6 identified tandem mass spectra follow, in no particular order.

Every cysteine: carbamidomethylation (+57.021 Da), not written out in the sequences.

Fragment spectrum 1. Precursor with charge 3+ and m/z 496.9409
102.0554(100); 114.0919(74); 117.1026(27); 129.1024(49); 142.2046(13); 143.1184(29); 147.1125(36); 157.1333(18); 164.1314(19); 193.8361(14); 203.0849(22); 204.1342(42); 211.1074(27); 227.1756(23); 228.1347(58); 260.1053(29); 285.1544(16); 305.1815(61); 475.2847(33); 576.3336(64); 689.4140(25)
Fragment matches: 147.11 -> y1 +K, 204.13 -> y2 +G, 305.18 -> y3 +T, 475.28 -> y5 +GL, 576.33 -> y6 +T, 689.41 -> y7 +L, 228.13 -> b2 +VQ, 129.10 -> y1-H2O, 211.11 -> b2-NH3, 203.08 -> int MA, 260.11 -> int QM, 102.06 -> imm E
Sequence: VQMAGIEALTGLTGK
Probability correct: 0.99
Formula: C64H113N17O21S
Share of listed intensity explained: 70%
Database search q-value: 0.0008
Organism: Cupriavidus necator

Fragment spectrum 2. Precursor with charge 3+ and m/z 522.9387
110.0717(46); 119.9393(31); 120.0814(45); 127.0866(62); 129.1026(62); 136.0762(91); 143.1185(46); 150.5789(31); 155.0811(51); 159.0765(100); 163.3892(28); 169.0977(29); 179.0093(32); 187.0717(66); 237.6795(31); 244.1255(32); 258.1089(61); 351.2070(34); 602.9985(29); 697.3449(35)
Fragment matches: 351.21 -> y3 +FGK, 697.34 -> y7, 187.07 -> b2 +DA, 258.11 -> b3 +A, 129.10 -> y1-H2O, 159.08 -> a2, 120.08 -> imm F
Sequence: DAAVLAEVTGTTSFGK
Probability correct: 0.90
Formula: C68H111N17O25
Share of listed intensity explained: 43%
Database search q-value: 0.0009
Organism: Cupriavidus necator

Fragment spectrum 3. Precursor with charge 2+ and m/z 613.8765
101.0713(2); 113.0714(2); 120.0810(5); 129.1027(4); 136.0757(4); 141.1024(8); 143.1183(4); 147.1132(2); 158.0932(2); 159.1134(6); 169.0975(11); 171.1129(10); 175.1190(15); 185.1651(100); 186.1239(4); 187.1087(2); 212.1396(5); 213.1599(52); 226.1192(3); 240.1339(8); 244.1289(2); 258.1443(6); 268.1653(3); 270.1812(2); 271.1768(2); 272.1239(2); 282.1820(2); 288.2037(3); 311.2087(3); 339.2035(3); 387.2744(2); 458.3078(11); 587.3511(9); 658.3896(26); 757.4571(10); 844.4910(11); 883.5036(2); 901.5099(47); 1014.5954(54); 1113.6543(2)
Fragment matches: 175.12 -> y1 +R, 288.20 -> y2 +I, 387.27 -> y3 +V, 458.31 -> y4 +A, 587.35 -> y5 +E, 658.39 -> y6 +A, 757.46 -> y7 +V, 844.49 -> y8 +S, 901.51 -> y9 +G, 1014.60 -> y10 +L, 1113.65 -> y11 +V, 213.16 -> b2 +LV, 158.09 -> y1-NH3, 271.18 -> y2-NH3, 883.50 -> y9-H2O, 185.17 -> a2, 143.12 -> int LG-CO, 159.11 -> int SV-CO, 169.10 -> int SV-H2O, 171.11 -> int LG, 187.11 -> int SV, 226.12 -> int GSV-H2O, 240.13 -> int LGS-H2O, 244.13 -> int GSV, 258.14 -> int LGS, 270.18 -> int VLG, 272.12 -> int AEA
Sequence: LVLGSVAEAVIR
Probability correct: 0.99
Formula: C55H99N15O16
Share of listed intensity explained: 90%
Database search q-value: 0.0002
Organism: Cupriavidus necator

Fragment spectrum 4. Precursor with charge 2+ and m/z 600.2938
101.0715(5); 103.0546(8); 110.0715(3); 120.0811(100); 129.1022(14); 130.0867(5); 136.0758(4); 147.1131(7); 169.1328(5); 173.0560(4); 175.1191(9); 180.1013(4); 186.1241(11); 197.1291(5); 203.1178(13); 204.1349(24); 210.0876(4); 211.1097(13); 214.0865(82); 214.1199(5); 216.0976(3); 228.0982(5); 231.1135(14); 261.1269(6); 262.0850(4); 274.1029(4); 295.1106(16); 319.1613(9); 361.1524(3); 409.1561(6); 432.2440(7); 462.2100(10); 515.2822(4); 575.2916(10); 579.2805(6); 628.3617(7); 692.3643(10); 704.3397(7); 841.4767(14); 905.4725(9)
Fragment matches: 147.11 -> y1 +K, 204.13 -> y2 +G, 319.16 -> y3 +D, 432.24 -> y4 +L, 579.28 -> y5 +M[Oxidation], 692.36 -> y6 +L, 905.47 -> y8 +NV, 295.11 -> b2 +FM[Oxidation], 409.16 -> b3 +N, 129.10 -> y1-H2O, 130.09 -> y1-NH3, 186.12 -> y2-H2O, 515.28 -> y5-CH4SO, 628.36 -> y6-CH4SO, 841.48 -> y8-CH4SO, 231.11 -> b2-CH4SO, 704.34 -> b6-CH4SO, 173.06 -> int DG, 214.12 -> int NV, 261.13 -> int LM[Oxidation], 262.09 -> int M[Oxidation]N, 361.15 -> int M[Oxidation]NV, 120.08 -> imm F
Sequence: FM[Oxidation]NVLM[Oxidation]LDGK
Probability correct: 0.99
Formula: C52H86N12O16S2
Share of listed intensity explained: 61%
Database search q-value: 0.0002
Organism: Cupriavidus necator

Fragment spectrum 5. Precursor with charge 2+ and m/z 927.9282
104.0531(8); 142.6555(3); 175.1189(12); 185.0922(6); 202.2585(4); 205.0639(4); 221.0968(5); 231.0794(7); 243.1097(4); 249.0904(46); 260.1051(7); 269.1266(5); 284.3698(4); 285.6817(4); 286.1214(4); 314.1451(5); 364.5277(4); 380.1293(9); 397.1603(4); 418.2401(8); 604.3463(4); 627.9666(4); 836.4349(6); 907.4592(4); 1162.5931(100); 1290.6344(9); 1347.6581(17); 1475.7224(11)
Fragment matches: 175.12 -> y1 +R, 418.24 -> y4 +SGV, 604.35 -> y6 +SV, 836.43 -> y8 +TM, 907.46 -> y9 +A, 1162.59 -> y12 +PGT, 1290.63 -> y14 +GA, 1347.66 -> y15 +G, 1475.72 -> y16 +Q, 249.09 -> b2 +M[Oxidation]T, 380.13 -> b3 +M, 185.09 -> b2-CH4SO, 231.08 -> b2-H2O, 221.10 -> a2, 243.11 -> int QGG, 260.11 -> int MQ, 314.15 -> int QGGA, 104.05 -> imm M
Sequence: M[Oxidation]TMQGGAPGTATMSVSGVR
Probability correct: 0.98
Formula: C73H127N23O27S3
Share of listed intensity explained: 87%
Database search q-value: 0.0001
Organism: Cupriavidus necator

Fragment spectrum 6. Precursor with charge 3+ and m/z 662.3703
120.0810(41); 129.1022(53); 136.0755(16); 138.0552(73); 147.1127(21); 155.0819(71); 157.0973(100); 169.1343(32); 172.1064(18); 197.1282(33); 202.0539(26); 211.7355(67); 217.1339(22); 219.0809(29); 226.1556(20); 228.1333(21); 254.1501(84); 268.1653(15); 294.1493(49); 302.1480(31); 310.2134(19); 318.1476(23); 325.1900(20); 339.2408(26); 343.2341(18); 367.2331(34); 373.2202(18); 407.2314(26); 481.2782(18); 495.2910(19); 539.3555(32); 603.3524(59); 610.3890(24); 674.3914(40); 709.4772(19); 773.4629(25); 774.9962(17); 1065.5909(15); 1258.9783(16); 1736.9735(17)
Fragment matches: 147.11 -> y1 +K, 294.15 -> y2 +M[Oxidation], 407.23 -> y3 +I, 603.35 -> y5 +PV, 674.39 -> y6 +A, 773.46 -> y7 +V, 157.10 -> b2 +VG, 228.13 -> b3 +A, 325.19 -> b4 +P, 481.28 -> b6 +GV, 1065.59 -> b12, 343.23 -> y3-CH4SO, 539.36 -> y5-CH4SO, 610.39 -> y6-CH4SO, 129.10 -> a2, 254.15 -> int PGV, 268.17 -> int VAP, 302.15 -> int PFG, 310.21 -> int VLP, 318.15 -> int VAM[Oxidation], 367.23 -> int PGVL, 120.08 -> imm F
Sequence: VGAPGVLPFGVAM[Oxidation]VAPVIM[Oxidation]K
Probability correct: 0.99
Formula: C92H153N21O23S2
Share of listed intensity explained: 59%
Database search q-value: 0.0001
Organism: Cupriavidus necator

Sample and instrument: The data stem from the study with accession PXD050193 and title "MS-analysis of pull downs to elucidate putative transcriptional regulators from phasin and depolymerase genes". The sample originates from Cupriavidus necator H16. Proteolytic enzyme: trypsin. Acquisition was done on Q Exactive HF. The peak lists were processed by MaxQuant, which moves fragments of known charge to their 1+ m/z.